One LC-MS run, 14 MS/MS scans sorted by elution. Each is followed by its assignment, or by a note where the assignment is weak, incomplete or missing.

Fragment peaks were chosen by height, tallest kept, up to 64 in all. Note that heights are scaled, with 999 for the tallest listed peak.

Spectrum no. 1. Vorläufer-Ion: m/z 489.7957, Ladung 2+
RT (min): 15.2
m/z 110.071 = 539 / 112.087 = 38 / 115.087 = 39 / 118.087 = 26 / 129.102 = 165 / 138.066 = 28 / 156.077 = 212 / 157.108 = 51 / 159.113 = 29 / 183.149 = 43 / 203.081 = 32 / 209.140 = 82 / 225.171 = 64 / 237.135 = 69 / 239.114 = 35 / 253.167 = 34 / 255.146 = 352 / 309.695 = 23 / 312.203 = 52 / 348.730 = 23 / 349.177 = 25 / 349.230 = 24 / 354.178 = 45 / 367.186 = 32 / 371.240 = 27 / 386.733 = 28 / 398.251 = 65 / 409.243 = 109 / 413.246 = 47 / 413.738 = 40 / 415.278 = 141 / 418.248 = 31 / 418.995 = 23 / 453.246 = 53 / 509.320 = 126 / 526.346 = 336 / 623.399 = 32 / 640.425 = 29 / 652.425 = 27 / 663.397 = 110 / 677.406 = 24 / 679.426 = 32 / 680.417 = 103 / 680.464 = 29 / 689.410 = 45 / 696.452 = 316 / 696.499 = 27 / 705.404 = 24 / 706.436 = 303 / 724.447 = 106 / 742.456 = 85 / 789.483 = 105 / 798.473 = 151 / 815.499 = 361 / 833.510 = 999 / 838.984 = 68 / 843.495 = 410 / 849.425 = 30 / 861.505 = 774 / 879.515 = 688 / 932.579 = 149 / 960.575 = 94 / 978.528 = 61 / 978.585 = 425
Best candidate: no peptide assigned
Neutral mass: 977.577 Da

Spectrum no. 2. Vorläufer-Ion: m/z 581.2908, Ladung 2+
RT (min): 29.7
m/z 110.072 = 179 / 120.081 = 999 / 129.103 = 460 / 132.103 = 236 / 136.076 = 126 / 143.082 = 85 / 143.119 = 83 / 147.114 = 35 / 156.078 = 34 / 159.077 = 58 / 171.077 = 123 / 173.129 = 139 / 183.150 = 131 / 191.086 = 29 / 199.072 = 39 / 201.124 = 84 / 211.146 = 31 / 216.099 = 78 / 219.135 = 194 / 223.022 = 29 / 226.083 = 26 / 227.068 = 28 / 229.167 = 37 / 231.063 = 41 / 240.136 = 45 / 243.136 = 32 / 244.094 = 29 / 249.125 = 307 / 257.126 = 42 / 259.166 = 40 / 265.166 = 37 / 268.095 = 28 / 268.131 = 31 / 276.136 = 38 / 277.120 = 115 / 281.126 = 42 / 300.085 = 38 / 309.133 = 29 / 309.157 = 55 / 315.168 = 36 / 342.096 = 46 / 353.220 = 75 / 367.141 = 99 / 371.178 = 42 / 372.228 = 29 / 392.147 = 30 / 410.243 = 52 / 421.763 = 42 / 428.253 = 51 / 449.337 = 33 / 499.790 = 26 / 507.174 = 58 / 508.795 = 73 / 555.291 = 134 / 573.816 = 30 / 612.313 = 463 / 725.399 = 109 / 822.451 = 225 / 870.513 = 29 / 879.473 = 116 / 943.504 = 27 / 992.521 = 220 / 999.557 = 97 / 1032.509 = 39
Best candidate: GEKISANENSL (0.50)
Neutral mass: 1160.567 Da
Peak assignments: y1 at 132.103; a2 at 159.077; y2-H2O at 201.124; y2 at 219.135; b3 at 315.168; b4-H2O at 410.243; b4 at 428.253

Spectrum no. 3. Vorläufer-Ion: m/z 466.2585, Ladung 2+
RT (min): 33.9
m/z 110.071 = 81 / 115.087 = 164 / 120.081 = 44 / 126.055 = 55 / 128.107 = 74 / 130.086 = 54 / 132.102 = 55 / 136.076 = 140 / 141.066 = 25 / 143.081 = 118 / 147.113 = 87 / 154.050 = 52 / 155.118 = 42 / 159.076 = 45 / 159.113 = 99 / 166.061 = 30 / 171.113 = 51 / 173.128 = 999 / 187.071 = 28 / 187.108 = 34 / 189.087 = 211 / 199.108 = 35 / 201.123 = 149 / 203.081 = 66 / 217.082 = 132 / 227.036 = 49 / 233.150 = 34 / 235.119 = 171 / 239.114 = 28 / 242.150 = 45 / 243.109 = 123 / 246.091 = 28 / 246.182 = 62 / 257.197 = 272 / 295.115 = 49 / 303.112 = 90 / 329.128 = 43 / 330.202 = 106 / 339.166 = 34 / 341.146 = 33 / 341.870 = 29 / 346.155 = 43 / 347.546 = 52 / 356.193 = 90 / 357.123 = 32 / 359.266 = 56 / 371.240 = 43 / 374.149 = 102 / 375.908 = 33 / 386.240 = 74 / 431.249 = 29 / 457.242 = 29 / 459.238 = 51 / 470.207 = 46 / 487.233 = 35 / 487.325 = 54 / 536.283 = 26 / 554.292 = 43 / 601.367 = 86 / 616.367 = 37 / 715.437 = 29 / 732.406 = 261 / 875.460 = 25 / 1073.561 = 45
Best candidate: SEVGKTPTL (0.90)
Calculated mass: 930.5022 Da
Taxon: Homo sapiens
Neutral mass: 930.502 Da
Order not fixed by the main ion series: S1-E2, G4-K5
Peak assignments: y1 at 132.102; a2 at 189.087; b2 at 217.082; y2 at 233.150; y3 at 330.202; y4 at 431.249; y6 at 616.367; y7 at 715.437

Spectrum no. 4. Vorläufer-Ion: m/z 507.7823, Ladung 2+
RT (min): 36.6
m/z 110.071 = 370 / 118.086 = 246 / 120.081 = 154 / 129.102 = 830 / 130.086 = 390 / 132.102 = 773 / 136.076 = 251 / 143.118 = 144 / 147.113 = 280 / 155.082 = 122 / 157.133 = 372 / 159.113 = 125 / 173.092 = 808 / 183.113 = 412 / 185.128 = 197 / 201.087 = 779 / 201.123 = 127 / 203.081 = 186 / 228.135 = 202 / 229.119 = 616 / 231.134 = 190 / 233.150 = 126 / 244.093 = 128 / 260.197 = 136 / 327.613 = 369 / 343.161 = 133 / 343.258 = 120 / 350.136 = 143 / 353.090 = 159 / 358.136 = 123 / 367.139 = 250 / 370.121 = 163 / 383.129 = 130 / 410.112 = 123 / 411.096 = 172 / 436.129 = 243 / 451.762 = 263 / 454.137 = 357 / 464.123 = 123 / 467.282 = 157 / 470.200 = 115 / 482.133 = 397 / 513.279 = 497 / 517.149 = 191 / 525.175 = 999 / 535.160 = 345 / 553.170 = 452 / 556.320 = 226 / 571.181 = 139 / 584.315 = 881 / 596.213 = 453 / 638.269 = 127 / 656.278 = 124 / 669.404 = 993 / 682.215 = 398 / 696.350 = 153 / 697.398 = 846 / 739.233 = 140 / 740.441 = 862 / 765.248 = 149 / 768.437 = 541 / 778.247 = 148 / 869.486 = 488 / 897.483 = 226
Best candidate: RVQEAIAEV (0.85)
Calculated mass: 1013.5506 Da
Taxon: Homo sapiens
Neutral mass: 1013.550 Da
Order not fixed by the main ion series: R1-E4
Peak assignments: y1 at 118.086; y2-H2O at 229.119; b4 at 513.279; a5 at 556.320; b5 at 584.315; a6 at 669.404; b6 at 697.398; a7 at 740.441; b7 at 768.437; a8 at 869.486; b8 at 897.483

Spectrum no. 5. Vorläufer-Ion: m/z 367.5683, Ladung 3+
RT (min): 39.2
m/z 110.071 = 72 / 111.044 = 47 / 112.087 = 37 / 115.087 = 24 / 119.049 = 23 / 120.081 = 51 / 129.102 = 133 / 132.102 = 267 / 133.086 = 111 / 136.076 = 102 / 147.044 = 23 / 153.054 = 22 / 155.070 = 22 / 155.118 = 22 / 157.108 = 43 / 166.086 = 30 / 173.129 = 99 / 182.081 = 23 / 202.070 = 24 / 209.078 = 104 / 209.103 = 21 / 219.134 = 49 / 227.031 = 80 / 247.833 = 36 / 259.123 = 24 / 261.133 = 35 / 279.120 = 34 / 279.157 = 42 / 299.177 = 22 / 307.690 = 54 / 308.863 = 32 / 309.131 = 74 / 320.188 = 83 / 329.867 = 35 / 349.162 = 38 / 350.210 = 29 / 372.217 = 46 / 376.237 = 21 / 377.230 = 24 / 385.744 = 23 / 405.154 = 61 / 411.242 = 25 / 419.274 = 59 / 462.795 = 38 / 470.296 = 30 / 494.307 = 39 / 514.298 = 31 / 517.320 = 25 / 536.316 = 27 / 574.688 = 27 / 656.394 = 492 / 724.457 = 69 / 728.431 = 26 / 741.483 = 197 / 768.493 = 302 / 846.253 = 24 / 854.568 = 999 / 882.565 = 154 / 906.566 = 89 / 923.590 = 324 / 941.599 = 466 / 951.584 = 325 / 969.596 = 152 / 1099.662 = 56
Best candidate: unidentified
Neutral mass: 1099.683 Da

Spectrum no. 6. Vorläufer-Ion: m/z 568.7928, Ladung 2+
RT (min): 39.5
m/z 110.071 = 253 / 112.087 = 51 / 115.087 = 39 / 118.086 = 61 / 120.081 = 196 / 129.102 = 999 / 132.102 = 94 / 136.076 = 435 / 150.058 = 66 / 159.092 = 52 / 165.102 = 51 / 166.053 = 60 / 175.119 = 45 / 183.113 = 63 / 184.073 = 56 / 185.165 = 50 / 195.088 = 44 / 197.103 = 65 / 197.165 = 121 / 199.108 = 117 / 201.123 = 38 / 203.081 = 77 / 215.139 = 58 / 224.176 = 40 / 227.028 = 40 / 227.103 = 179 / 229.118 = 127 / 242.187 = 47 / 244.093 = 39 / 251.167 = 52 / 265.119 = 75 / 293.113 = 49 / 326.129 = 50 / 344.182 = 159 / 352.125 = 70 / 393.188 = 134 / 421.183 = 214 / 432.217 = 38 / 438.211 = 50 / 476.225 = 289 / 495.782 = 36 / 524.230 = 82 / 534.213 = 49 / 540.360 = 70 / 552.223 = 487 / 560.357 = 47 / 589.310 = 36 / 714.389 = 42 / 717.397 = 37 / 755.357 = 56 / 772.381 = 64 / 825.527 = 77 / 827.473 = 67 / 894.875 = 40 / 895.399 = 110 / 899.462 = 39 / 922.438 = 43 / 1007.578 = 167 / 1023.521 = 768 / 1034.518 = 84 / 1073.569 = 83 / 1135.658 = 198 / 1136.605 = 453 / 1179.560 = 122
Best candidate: not identified
Neutral mass: 1135.571 Da

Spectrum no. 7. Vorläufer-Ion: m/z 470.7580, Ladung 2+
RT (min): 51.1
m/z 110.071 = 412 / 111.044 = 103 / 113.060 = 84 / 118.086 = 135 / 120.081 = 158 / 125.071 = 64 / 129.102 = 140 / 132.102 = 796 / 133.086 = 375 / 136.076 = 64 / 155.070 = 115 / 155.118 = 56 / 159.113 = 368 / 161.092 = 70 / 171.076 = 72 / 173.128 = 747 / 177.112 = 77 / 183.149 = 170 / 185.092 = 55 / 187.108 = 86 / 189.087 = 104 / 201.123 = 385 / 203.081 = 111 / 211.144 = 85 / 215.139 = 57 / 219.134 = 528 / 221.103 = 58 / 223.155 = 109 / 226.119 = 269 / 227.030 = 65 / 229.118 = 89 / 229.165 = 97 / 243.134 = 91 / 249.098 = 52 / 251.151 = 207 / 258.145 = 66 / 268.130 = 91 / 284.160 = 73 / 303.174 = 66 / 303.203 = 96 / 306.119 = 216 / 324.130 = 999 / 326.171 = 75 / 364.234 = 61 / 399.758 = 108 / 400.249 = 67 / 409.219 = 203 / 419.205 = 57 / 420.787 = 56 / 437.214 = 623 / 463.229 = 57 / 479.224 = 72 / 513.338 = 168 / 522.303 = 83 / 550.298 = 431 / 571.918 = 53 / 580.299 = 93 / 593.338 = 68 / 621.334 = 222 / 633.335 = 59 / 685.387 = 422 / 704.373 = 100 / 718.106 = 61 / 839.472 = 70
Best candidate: GEHLLATSL (0.98)
Calculated mass: 939.5025 Da
Taxon: Homo sapiens
Neutral mass: 939.501 Da
Order not fixed by the main ion series: G1-H3
Peak assignments: Imm-H at 110.071; y1 at 132.102; TS-CO internal at 161.092; TS-H2O internal at 171.076; TS internal at 189.087; y2-H2O at 201.123; y2 at 219.134; HL-CO internal at 223.155; HL internal at 251.151; b3-H2O at 306.119; b3 at 324.130; HLL internal at 364.234; a4 at 409.219; b4-H2O at 419.205; b4 at 437.214; a5 at 522.303; b5 at 550.298; a6 at 593.338; b6 at 621.334; b7-H2O at 704.373

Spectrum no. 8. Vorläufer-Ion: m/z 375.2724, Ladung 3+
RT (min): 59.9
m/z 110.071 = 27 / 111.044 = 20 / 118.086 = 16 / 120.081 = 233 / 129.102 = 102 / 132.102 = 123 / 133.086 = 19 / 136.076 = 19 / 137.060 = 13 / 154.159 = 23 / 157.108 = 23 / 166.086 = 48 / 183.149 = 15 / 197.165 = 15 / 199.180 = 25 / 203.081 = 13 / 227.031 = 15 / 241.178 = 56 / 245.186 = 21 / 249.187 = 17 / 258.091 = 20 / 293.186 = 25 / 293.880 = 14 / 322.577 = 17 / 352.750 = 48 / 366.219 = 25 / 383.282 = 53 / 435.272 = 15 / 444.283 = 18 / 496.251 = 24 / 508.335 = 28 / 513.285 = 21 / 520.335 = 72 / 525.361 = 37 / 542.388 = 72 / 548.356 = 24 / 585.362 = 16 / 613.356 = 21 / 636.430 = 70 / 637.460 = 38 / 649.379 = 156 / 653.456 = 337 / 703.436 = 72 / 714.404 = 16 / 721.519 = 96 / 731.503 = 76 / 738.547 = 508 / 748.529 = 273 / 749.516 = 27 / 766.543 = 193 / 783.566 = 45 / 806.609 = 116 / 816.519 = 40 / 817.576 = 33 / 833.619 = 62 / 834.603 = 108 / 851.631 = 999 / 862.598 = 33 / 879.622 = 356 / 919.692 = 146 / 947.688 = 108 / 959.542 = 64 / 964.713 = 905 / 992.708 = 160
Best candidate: RRLVKILLL (0.55); else LRVRKLLLL (0.20); else RVRKLLLLI (0.15)
Neutral mass: 1122.795 Da
Peak assignments for the leading candidate: y1 at 132.102; b2 2+ at 157.108; y2 at 245.186; b4-NH3 at 508.335; b4 at 525.361; b5-NH3 at 636.430; b5 at 653.456; a6 at 738.547; b6-H2O at 748.529; b6-NH3 at 749.516; b6 at 766.543; a7 at 851.631; b7-NH3 at 862.598; b7 at 879.622; a8 at 964.713; b8 at 992.708

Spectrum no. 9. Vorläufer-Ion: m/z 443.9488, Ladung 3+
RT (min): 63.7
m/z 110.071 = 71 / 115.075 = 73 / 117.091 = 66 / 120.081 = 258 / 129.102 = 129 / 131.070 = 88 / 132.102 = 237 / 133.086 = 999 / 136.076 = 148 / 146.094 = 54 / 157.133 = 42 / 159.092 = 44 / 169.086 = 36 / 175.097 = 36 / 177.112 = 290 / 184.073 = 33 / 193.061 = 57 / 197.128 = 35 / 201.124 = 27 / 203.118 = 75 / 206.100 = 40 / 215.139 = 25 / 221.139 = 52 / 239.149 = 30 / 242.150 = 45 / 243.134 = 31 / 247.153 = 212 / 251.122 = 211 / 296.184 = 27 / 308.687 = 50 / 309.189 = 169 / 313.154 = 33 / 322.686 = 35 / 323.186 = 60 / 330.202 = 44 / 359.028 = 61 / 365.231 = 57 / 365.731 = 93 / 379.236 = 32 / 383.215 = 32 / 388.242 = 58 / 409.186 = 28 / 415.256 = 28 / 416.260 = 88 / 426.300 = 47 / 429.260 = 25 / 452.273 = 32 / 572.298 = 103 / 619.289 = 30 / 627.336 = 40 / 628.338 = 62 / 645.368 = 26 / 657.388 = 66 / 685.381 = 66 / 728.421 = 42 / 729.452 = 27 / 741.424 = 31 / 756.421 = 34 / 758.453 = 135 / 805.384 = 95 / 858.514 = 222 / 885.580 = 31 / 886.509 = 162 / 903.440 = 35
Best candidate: unassigned
Neutral mass: 1328.825 Da

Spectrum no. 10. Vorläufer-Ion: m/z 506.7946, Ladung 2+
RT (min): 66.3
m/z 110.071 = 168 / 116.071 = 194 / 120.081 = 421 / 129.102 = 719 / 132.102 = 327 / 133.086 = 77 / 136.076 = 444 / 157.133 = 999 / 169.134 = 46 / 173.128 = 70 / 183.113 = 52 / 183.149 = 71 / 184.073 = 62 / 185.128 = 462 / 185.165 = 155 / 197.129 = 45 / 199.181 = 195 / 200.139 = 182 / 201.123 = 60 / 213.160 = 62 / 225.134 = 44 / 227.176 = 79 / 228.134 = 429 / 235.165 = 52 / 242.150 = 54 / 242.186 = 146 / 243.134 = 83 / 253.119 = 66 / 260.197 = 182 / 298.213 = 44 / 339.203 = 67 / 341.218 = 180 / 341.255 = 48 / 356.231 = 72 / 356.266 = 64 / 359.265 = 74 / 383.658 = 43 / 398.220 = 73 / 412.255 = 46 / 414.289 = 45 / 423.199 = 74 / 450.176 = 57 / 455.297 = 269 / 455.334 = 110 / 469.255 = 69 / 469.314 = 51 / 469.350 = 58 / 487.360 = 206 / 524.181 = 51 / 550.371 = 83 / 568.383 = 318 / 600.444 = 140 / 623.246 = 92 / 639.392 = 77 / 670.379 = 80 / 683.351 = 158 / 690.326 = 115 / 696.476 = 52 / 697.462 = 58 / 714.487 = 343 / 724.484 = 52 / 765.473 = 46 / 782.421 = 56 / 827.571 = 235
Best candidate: none found
Neutral mass: 1011.575 Da
Some peaks fit a peptide that may have been co-isolated: ALLNIKVKL, charge 2, m/z 506.35; its peaks: y1 at 132.102; b2 at 185.128; y2 at 260.197; b3 at 298.213; y3 at 359.265; b4 at 412.255; y4 at 487.360; y5 at 600.444; y6 at 714.487; y7 at 827.571

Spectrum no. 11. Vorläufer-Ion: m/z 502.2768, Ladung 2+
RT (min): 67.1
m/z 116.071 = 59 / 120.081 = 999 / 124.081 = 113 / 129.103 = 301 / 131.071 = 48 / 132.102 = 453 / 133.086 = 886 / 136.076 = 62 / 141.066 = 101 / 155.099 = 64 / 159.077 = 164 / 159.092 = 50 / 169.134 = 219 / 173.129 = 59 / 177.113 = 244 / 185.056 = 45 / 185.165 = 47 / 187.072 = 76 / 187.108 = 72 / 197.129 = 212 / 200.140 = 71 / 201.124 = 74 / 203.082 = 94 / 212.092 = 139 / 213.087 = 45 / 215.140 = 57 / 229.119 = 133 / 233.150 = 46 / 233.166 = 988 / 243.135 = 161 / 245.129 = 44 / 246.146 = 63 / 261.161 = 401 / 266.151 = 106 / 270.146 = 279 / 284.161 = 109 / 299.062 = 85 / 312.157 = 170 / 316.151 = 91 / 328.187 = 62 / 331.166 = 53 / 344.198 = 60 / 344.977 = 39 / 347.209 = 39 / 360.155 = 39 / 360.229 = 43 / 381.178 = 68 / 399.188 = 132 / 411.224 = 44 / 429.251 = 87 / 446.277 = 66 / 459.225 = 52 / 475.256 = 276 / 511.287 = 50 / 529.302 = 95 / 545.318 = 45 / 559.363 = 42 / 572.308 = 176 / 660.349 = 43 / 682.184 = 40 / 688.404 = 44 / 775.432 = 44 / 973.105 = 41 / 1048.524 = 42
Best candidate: FIVDPVSNL (0.95)
Calculated mass: 1002.5386 Da
Taxon: Homo sapiens
Neutral mass: 1002.539 Da
Order not fixed by the main ion series: F1-I2, V6-S7
Peak assignments: Imm-F at 120.081; y1 at 132.102; PV-CO internal at 169.134; VS internal at 187.108; PV internal at 197.129; DP internal at 213.087; y2-NH3 at 229.119; a2 at 233.166; y2 at 246.146; b2 at 261.161; PVS-H2O internal at 266.151; PVS internal at 284.161; VDP internal at 312.157; y3-NH3 at 316.151; IVD internal at 328.187; b3 at 360.229; DPVS internal at 399.188; VDPV internal at 411.224; b4 at 475.256; y5-H2O at 511.287; y5 at 529.302; b5 at 572.308

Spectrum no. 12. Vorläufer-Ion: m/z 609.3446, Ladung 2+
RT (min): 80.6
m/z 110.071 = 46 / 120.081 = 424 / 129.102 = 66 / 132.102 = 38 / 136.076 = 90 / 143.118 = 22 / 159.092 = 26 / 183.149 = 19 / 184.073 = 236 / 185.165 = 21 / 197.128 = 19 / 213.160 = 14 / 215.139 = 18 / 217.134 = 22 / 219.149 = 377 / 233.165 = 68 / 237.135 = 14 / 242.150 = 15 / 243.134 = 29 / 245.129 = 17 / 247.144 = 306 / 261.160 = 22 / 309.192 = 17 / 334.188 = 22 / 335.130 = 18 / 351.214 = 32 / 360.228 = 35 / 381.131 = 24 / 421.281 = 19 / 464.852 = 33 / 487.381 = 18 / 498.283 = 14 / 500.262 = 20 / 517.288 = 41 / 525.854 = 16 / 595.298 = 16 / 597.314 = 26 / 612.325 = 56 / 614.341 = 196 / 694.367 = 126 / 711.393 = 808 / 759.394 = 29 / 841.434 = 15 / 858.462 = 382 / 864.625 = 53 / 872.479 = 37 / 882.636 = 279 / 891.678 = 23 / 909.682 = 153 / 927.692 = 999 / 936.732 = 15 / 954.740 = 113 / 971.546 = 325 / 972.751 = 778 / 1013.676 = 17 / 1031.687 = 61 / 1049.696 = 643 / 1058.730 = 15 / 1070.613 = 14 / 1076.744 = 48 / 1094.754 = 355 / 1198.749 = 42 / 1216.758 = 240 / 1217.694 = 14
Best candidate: FVIFPPRWGV (0.98)
Calculated mass: 1216.6757 Da
Taxon: Homo sapiens
Neutral mass: 1216.675 Da
Order not fixed by the main ion series: R7-V10
Peak assignments: Imm-F at 120.081; Imm-W at 159.092; a2 at 219.149; b2 at 247.144; PPR internal at 351.214; b3 at 360.228; FPPR internal at 498.283; y4-NH3 at 500.262; y4 at 517.288; y5-NH3 at 597.314; y5 at 614.341; y6-NH3 at 694.367; y6 at 711.393; y7-NH3 at 841.434; y7 at 858.462; y8 at 971.546; y9 at 1070.613

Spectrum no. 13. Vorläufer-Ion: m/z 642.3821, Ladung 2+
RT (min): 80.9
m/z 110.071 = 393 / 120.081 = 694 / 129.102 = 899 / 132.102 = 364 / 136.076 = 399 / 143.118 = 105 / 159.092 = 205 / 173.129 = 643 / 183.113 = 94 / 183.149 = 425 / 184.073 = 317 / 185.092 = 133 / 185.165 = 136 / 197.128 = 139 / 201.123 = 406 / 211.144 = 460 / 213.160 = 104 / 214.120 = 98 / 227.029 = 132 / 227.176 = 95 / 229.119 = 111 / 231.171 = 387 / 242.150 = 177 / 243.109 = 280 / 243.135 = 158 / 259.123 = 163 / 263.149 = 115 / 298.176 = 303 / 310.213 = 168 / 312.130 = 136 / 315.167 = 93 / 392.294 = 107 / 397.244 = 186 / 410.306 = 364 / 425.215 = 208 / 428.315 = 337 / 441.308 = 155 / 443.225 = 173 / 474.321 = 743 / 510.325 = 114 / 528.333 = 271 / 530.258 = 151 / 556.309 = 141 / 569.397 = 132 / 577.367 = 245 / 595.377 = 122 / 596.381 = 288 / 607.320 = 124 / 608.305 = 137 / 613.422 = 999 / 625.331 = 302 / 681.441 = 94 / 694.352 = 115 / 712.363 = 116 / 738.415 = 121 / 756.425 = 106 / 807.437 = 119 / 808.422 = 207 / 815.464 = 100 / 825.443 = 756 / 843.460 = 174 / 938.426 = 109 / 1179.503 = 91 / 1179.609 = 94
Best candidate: TVNQSLLSPLVL (0.99)
Calculated mass: 1282.7497 Da
Taxon: Homo sapiens
Neutral mass: 1282.750 Da
Order not fixed by the main ion series: T1-V2, P9-L10
Peak assignments: y1 at 132.102; a2 at 173.129; b2-H2O at 183.113; b2 at 201.123; y2-H2O at 213.160; y2 at 231.171; LSP internal at 298.176; PLV internal at 310.213; b3 at 315.167; SPLV internal at 397.244; b4-H2O at 425.215; y4 at 441.308; b4 at 443.225; y5-H2O at 510.325; b5 at 530.258; b6-H2O at 625.331; b7-H2O at 738.415; b7 at 756.425; a8 at 815.464; b8-H2O at 825.443; b8 at 843.460

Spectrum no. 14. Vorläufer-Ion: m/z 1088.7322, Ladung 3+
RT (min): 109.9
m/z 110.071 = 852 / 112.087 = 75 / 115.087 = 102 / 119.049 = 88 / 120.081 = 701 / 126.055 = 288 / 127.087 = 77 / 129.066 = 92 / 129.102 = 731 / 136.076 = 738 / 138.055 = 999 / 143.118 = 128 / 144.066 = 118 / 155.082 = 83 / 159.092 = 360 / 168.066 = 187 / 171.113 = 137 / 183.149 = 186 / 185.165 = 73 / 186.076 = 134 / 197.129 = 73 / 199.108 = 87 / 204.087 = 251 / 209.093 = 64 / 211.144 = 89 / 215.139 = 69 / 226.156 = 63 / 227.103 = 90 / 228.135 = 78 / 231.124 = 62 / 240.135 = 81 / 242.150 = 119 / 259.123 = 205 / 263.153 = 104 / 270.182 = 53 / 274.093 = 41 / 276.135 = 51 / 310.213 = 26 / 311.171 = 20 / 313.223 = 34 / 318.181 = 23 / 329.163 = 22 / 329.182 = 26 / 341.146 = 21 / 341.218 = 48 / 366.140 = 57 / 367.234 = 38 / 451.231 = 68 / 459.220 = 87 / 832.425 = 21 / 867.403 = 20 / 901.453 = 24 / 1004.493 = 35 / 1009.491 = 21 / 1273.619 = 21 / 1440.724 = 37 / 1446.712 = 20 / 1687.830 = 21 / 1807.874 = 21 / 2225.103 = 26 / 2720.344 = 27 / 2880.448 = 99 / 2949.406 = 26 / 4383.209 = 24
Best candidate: unassigned
Neutral mass: 3263.175 Da

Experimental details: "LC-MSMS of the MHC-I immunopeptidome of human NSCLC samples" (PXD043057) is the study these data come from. Sample from Homo sapiens. Sample details: material: lung tumor tissue; clinical group: non-small cell lung carcinoma; extract: MHC class I immunoprecipitation (W6/32), eluted peptides. Protease treatment was omitted before the peptides were measured. Mass spectrometer: orbitrap.